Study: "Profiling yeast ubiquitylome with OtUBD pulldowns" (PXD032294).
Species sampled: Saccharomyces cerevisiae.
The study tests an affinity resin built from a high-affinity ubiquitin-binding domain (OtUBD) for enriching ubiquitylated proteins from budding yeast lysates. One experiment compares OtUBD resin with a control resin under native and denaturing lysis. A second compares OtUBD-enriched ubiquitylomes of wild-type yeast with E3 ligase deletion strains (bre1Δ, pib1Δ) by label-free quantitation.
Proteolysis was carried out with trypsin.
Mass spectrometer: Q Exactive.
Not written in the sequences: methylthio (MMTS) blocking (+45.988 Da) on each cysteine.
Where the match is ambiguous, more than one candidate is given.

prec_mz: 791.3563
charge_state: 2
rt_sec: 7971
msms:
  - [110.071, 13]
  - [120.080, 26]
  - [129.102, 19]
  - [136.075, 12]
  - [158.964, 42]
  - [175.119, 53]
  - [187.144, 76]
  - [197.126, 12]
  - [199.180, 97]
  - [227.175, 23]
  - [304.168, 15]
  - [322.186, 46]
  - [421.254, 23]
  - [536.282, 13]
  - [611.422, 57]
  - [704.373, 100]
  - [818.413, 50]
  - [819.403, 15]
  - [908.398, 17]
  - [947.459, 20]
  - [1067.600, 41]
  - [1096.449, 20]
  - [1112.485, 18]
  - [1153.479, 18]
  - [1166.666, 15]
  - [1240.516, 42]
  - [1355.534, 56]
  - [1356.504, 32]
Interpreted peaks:
mz,ion
175.119,y(1)
322.186,y(2)
421.254,y(3)
536.282,y(4)
704.373,y(6)
818.413,y(7)
947.459,y(8)
1096.449,y(9)
1153.479,y(10)
1240.516,y(11)
1355.534,y(12)
227.175,b(2)
199.180,a(2)
120.080,imm F
Peptide matches:
* LLDSGCENPADVFR: near certain
Modifications: only the fixed ones | Elemental formula: C66H104N18O23S2 | Monoisotopic mass: 1580.6963 Da | Share of listed intensity explained: 60% | Backbone bonds with an ion: 11 of 13 | Taxon: Saccharomyces cerevisiae | Measured neutral mass: 1580.698 Da